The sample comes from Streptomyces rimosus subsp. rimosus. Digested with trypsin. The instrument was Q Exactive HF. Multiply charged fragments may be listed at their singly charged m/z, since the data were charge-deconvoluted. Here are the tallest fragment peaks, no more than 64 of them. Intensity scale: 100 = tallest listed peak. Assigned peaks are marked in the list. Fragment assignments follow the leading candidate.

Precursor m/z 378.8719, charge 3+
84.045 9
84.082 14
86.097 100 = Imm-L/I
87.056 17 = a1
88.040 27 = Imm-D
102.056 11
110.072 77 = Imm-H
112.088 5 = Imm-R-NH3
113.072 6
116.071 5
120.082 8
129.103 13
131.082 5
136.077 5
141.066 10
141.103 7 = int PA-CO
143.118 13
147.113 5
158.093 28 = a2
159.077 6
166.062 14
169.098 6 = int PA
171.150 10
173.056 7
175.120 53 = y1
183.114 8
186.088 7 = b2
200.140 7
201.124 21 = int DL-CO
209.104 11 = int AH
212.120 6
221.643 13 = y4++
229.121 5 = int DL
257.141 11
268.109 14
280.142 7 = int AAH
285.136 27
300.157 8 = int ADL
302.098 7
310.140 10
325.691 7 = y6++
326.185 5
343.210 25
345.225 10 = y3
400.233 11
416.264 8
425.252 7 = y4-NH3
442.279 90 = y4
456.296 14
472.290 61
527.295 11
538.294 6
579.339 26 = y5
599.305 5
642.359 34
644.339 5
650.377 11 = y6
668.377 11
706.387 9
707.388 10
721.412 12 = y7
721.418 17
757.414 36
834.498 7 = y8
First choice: NADLAAHPAVR (99%)
Mods: none
Calculated mass: 1133.5942 Da
Bond coverage: 8 of 10
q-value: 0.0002
Neutral mass: 1133.594 Da
Residues whose order the peaks leave open: N1-A2, A9-V10